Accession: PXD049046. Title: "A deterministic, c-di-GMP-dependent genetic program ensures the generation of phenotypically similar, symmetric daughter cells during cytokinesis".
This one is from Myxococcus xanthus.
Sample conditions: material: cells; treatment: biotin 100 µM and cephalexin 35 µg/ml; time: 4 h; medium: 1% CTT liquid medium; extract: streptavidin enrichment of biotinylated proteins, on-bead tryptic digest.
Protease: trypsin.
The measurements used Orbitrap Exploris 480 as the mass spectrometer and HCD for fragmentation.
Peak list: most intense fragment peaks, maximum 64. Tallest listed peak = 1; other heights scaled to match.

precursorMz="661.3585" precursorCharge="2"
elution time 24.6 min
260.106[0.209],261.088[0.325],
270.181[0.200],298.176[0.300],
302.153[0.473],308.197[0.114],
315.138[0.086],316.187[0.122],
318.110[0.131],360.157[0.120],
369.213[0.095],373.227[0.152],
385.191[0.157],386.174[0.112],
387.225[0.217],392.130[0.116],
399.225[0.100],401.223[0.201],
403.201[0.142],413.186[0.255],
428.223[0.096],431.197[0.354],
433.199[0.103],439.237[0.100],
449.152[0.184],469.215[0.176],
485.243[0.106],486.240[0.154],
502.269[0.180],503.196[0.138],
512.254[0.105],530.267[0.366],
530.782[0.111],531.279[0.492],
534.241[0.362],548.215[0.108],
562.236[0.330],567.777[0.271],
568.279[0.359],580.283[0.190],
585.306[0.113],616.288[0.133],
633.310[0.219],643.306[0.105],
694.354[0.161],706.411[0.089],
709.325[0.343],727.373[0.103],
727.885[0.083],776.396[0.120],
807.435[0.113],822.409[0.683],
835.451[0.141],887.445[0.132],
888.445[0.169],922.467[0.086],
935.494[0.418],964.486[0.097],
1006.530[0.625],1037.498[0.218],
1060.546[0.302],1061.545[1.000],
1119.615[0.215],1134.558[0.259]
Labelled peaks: {"y4": 580.283, "y5 +E": 709.325, "y6 +L": 822.409, "y7 +I": 935.494, "y8 +A": 1006.530, "y9 +I": 1119.615, "b3 +TTI": 316.187, "b4 +A": 387.225, "b3-H2O": 298.176, "b4-H2O": 369.213}
Plausible peptides:
* TTIAILENYQR | almost certain
PTMs: none | Mass error: -1.0 ppm | Intensity explained: 23% | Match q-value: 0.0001 | Source protein: Serine--tRNA ligase (serS, Q1DAZ4) | Protein positions: 392-402 | Species: Myxococcus xanthus | Residues whose order the peaks leave open: N8-R11